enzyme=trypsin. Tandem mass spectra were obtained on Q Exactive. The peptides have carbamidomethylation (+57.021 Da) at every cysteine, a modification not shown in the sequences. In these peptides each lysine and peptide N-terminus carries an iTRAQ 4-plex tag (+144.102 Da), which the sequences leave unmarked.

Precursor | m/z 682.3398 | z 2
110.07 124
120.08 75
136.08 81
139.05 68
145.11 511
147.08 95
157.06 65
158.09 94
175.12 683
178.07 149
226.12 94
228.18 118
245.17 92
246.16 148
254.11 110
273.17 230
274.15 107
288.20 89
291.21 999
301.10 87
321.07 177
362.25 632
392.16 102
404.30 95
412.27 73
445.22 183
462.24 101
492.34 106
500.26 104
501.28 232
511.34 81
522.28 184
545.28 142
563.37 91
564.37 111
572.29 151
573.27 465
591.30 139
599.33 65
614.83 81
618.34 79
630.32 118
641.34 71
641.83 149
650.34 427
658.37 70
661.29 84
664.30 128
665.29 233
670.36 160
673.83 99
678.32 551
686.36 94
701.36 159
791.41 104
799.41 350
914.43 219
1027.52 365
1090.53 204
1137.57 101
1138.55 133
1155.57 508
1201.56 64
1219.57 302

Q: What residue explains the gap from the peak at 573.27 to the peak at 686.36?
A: The difference is 113.09, which corresponds to leucine or isoleucine (L/I), residue mass 113.08.

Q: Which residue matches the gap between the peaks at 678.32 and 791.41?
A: Spacing 113.09 -> leucine or isoleucine (L/I), residue mass 113.08.

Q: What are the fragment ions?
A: [(175.12, "y1 +R"), (678.32, "y6"), (791.41, "y7 +I"), (1090.53, "y10 +GNQ"), (274.15, "b1 +E"), (445.22, "b3 +GN"), (573.27, "b4 +Q"), (686.36, "b5 +I"), (158.09, "y1-17"), (661.29, "y6-17"), (246.16, "a1"), (545.28, "a4"), (658.37, "a5"), (673.83, "precursor-17^2"), (120.08, "immonium F"), (145.11, "whole tag")]

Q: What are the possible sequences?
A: {"EGNQIPGFSDR": "99%"}

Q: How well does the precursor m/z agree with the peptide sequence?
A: The calculated m/z comes out at 682.3398, for an error of +0.1 ppm.